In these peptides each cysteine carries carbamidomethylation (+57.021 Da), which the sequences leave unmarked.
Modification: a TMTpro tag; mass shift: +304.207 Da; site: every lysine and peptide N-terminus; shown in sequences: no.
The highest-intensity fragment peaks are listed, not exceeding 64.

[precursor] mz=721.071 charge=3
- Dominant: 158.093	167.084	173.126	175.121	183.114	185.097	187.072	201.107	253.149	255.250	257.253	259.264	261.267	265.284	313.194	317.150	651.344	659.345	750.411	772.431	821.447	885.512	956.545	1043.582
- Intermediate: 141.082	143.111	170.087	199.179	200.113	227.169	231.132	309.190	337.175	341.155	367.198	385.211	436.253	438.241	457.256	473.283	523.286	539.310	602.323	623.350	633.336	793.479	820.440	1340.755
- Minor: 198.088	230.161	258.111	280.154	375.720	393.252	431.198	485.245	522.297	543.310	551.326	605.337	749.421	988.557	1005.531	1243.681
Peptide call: MSQVAPSLSALIGEAVGAR [0.99]
Calculated monoisotopic mass: 2160.1897 Da
Bonds covered: 14 of 18
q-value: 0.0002
Source protein: Nucleolar protein 56 (Nop56, G3H451)
Protein's organism: Cricetulus griseus
Stretches of unproven order: P6-S7, A15-A18
Peak labels: 158.093 [y_1-NH3], 175.121 [y_1], 187.072 [int. GE], 436.253 [b_1], 473.283 [y_5], 522.297 [y_11++], 523.286 [b_2], 602.323 [y_6], 623.350 [a_3], 633.336 [b_3-H2O], 651.344 [b_3], 659.345 [y_7], 750.411 [b_4], 772.431 [y_8], 821.447 [b_5], 885.512 [y_9], 956.545 [y_10], 1005.531 [b_7], 1043.582 [y_11], 1340.755 [y_14]

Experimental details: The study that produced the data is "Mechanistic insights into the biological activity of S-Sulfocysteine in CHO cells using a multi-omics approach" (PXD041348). Source species: Cricetulus griseus. Recorded for this sample: run type: fraction series; strain: CHO-K1 GS; material: cells; extract: tryptic peptides, high pH reversed-phase fraction; fraction: fraction 4. Proteolysis was carried out with trypsin. The data come from timsTOF Pro.